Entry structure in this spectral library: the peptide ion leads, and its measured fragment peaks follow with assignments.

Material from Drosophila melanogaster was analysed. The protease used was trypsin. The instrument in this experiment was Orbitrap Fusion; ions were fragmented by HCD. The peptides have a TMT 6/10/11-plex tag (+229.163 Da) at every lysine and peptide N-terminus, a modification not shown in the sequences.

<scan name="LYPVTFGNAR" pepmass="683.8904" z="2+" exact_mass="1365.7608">
<mass>120.0809 141.1023 155.0816 158.0925 169.0973 175.1190 224.1030 230.1702 242.1135 246.1560 248.1806 298.1759 313.1869 315.2591 323.1712 341.1818 343.2540 359.0282 376.2756 388.2300 478.3225 506.3174 630.3571 665.3364 702.4388 743.4410 744.4441 803.4868 844.4308 856.5255 857.5284 861.4579 956.5966 1024.5212 1043.6284 1100.6494 1137.6052 1197.7025 1208.6420 1209.6417</mass>
<i>12.7 17.2 13.9 10.3 10.8 36.5 11.6 100.0 20.6 12.7 8.0 7.0 12.4 38.5 13.0 14.0 67.4 13.6 14.4 7.1 14.6 46.5 14.1 11.0 17.4 22.1 29.7 16.1 8.1 17.7 34.8 65.9 9.6 36.8 11.7 23.8 10.9 21.1 20.2 44.2</i>
<ann>"imm(F)" "" "" "y1-NH3" "" "y1" "" "intact tag" "" "y2" "" "internal PVT" "" "a1" "" "" "b1" "" "" "" "a2" "b2" "" "y6" "b4" "" "" "b5" "y8-NH3" "" "" "y8" "" "y9" "" "" "" "" "" ""</ann>
</scan>
Assignment confidence: 99%

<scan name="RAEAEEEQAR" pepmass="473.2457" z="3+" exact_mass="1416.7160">
<mass>158.0926 170.1210 175.1192 213.6370 227.6345 230.1703 248.1809 254.1250 263.1529 273.2125 279.6821 293.6793 317.2024 356.1849 365.1694 367.2293 374.2147 376.2759 379.7218 393.7190 440.2662 440.2823 444.2430 454.2616 458.2404 490.3186 503.2577 508.7644 522.7618 531.2748 561.3565 569.3251 573.8411 581.3412 586.7915 632.3010 640.3624 711.3635 761.3431 832.3806</mass>
<i>14.0 10.2 54.1 13.9 15.0 100.0 31.9 9.4 14.4 36.7 11.6 10.1 10.1 32.3 23.4 22.2 10.7 37.8 8.9 9.9 40.6 10.6 9.7 24.9 18.2 17.6 13.5 9.5 17.0 8.8 14.4 20.0 10.6 38.0 8.5 18.8 11.9 8.3 8.4 8.4</i>
<ann>"y1-NH3" "" "y1" "" "" "intact tag" "" "" "" "" "" "b3++" "" "" "" "" "y3" "" "" "b5++" "" "b2-NH3" "" "" "b6++" "" "y4" "" "b7++" "" "" "b3-NH3" "" "" "b8++" "y5" "b4-NH3" "" "y6" "y7"</ann>
</scan>
Assignment confidence: 99%

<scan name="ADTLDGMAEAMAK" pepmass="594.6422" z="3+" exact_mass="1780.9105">
<mass>120.0809 173.0922 175.0901 201.0871 203.0850 230.1702 248.1807 272.1240 290.7045 301.2071 315.6865 373.1999 376.2755 401.7106 416.2342 420.2267 447.3127 467.2310 502.7494 515.3025 517.2819 523.3441 536.6041 578.3534 602.3713 630.3663 649.3907 665.4186 693.3441 745.3934 760.4225 764.3811 778.4335 802.4147 849.4706 905.4607 915.4452 933.4553 1004.4923 1133.5349</mass>
<i>2.2 3.6 4.0 13.7 2.5 17.3 3.0 2.6 2.9 2.2 2.8 6.6 41.4 7.0 8.0 3.6 61.2 3.3 2.5 2.7 13.3 6.9 3.0 37.6 2.2 9.8 24.8 4.8 3.9 21.3 3.0 2.7 10.7 100.0 5.6 9.6 2.3 29.6 10.8 4.9</i>
<ann>"" "internal AE-CO" "internal MA-CO" "internal AE" "internal MA" "intact tag" "" "internal AEA" "" "b1" "" "" "y1" "" "b2" "" "y2" "" "" "" "b3" "" "" "y3" "a4" "b4" "y4" "" "" "b5" "y5-H2O" "" "y5" "b6" "y6" "a7" "b7-H2O" "b7" "b8" "b9"</ann>
</scan>
Assignment confidence: 99%

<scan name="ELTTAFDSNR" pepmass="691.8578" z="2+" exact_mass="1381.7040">
<mass>120.0809 158.0925 175.1191 230.1702 248.1807 255.1088 272.1353 331.2178 342.1407 359.1674 359.2126 376.1938 376.2755 444.3018 458.2811 472.2967 474.1941 491.2209 529.3183 573.3445 630.3660 656.3818 664.3871 669.8459 674.3922 682.8539 709.3263 717.4344 727.4193 745.4296 810.3745 892.4981 911.4222 1007.5254 1024.5059 1153.5481 1207.5647 1224.5847 1225.5853 1227.5919</mass>
<i>13.2 10.0 37.7 59.1 10.0 6.8 11.8 22.5 7.9 9.4 51.7 100.0 8.4 8.9 13.0 26.8 5.7 5.7 15.7 21.4 5.7 12.3 6.0 8.0 28.6 9.3 8.6 6.2 8.2 39.3 11.2 10.9 19.1 39.4 25.2 8.9 6.1 21.5 43.0 38.6</i>
<ann>"imm(F)" "y1-NH3" "y1" "intact tag" "" "" "y2-NH3" "a1" "" "y3-NH3" "b1" "y3" "" "a2" "" "b2" "y4-NH3" "y4" "" "b3" "" "b4-H2O" "" "" "b4" "precursor-H2O++" "y6" "a5" "b5-H2O" "b5" "y7" "b6" "y8" "b7" "y9" "" "" "" "" ""</ann>
</scan>
Assignment confidence: 99%

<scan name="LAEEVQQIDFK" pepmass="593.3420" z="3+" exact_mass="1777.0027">
<mass>120.0811 146.0927 183.1132 196.1449 197.1289 201.1237 214.1555 228.1347 230.1706 235.1081 239.1143 240.0983 257.1248 308.1609 315.2598 336.6924 339.1669 343.2548 376.2763 414.2922 431.2559 515.3404 523.3453 543.3353 620.3626 638.3729 644.3833 654.3677 672.3784 725.4419 743.4525 751.4578 771.4474 788.4740 862.4887 871.5118 879.5170 899.5067 916.5334 1027.5657</mass>
<i>3.1 2.4 2.1 2.3 4.4 1.8 2.6 4.3 20.3 2.1 6.0 8.0 5.0 2.7 3.7 1.8 3.0 9.8 30.9 13.5 2.0 4.2 50.0 31.1 2.9 55.1 14.9 1.9 100.0 1.7 7.5 16.4 32.1 2.9 3.5 2.9 5.0 14.0 2.0 3.8</i>
<ann>"imm(F)" "" "" "" "" "" "" "internal VQ" "intact tag" "" "" "" "internal QQ" "" "a1" "" "" "b1" "y1" "b2" "y5-H2O++" "a3" "y2" "b3" "y3-H2O" "y3" "a4" "b4-H2O" "b4" "" "a5" "y4" "b5" "" "y5-NH3" "a6" "y5" "b6" "" "b7"</ann>
</scan>
Assignment confidence: 99%

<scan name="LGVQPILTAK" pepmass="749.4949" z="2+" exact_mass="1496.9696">
<mass>176.1597 183.1493 211.1441 230.1702 244.0927 315.2592 343.2541 366.6989 376.2755 400.2756 447.3127 471.3491 490.3225 491.3024 499.3441 516.3708 548.3606 555.3087 592.3504 599.4080 603.4069 619.3073 627.4028 661.4448 724.4559 732.3912 740.9803 774.5287 803.4296 809.5451 837.5399 871.5818 950.6240 982.6135 999.6409 1051.6716 1155.7302 1268.8136 1339.8510 1340.8505</mass>
<i>5.7 6.2 5.7 100.0 5.5 26.9 47.4 6.7 49.4 39.3 23.9 29.7 27.9 7.6 52.7 8.6 35.3 7.9 14.1 17.8 17.2 23.9 77.8 30.8 5.3 11.4 7.5 6.9 7.8 8.6 17.3 78.9 12.6 10.9 12.0 7.2 14.3 5.3 8.4 20.6</i>
<ann>"" "internal PI-CO" "internal PI" "intact tag" "" "a1" "b1" "" "y1" "b2" "y2" "a3" "" "" "b3" "" "y3" "" "" "a4" "" "" "b4" "y4" "b5" "" "precursor-NH3++" "y5" "" "a6" "b6" "y6" "b7" "y7-NH3" "y7" "b8" "y9" "" "" ""</ann>
</scan>
Assignment confidence: 99%